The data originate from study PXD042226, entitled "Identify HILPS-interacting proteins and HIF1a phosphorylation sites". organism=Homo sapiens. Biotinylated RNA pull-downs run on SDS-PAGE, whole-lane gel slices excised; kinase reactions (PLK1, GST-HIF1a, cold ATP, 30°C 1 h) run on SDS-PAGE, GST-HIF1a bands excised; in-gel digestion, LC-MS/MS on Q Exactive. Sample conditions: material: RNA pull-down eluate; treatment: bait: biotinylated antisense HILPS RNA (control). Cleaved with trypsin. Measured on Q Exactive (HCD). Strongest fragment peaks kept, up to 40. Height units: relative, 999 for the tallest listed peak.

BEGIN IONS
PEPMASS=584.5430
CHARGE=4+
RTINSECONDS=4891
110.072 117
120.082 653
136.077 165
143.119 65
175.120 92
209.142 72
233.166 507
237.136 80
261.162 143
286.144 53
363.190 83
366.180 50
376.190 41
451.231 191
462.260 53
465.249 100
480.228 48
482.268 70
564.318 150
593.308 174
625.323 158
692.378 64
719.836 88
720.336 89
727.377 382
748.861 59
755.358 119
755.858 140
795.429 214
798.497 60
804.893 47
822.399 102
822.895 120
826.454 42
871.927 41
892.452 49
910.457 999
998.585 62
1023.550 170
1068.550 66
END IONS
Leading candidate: HVEVQVFGD(-h2o)HHGNAVYLFER
Posterior probability: 85%
Calculated mass: 2334.1294 Da | Error: +5.8 ppm | Intensity explained: 65% | Bonds covered: 13 of 19 | From protein: Methylcrotonoyl-CoA carboxylase subunit alpha, mitochondrial (MCCC1, Q96RQ3) | Protein positions: 255-274 | Species: Homo sapiens
Fragment matches:
- 110.07: immonium H
- 120.08: immonium F
- 136.08: immonium Y
- 175.12: y1
- 209.14: a2
- 233.17: internal LF-CO
- 237.14: b2
- 261.16: internal LF
- 366.18: b3
- 451.23: y3
- 465.25: b4
- 480.23: b13 3+
- 564.32: y4
- 593.31: b5
- 692.38: b6
- 719.84: b13 2+
- 720.34: b13 2+ iso1
- 727.38: y5
- 748.86: y13 2+
- 755.36: b14 2+
- 755.86: b14 2+ iso1
- 804.89: b15 2+
- 822.40: y14 2+
- 822.90: y14 2+ iso1
- 826.45: y6
- 871.93: y15 2+
- 1068.55: y9